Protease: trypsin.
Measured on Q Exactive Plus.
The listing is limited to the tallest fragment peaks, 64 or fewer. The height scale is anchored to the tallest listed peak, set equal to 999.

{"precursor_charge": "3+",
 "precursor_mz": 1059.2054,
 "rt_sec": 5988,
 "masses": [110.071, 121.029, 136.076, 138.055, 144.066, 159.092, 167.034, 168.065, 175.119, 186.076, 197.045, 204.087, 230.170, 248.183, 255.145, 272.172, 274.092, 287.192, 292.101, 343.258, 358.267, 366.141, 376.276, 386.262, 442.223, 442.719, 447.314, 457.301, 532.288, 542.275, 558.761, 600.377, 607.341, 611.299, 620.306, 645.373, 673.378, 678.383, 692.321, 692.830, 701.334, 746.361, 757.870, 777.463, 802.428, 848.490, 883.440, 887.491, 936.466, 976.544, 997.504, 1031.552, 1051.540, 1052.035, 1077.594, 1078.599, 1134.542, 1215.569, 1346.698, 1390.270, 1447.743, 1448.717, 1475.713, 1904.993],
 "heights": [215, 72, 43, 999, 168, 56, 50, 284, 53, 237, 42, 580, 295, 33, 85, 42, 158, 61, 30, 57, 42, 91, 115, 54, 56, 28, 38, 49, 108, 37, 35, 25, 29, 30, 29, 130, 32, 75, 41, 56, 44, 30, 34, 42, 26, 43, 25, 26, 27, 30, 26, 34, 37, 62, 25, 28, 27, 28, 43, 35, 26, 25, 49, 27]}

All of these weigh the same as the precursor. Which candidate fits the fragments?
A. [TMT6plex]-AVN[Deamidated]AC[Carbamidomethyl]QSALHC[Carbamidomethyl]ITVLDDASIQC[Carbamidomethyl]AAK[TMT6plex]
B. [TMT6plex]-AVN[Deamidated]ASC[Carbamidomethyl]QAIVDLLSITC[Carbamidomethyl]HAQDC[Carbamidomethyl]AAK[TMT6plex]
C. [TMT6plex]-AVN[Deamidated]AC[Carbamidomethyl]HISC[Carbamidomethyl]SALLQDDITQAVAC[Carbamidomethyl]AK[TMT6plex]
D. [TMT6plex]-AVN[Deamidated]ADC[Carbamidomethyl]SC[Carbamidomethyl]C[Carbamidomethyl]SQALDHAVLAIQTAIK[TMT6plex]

Best fit: C

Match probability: 0.90
Assignments: 110.071 (imm. H), 230.170 (cleaved tag), 358.267 (y1-H2O), 376.276 (y1), 442.223 (b6²⁺), 447.314 (y2), 542.275 (b8²⁺), 607.341 (y3), 678.383 (y4), 692.321 (b11-H2O²⁺), 701.334 (b11²⁺), 746.361 (b5), 757.870 (b12²⁺), 777.463 (y5), 848.490 (y6), 883.440 (b6), 976.544 (y7), 1077.594 (y8), 1078.599 (y8 iso1)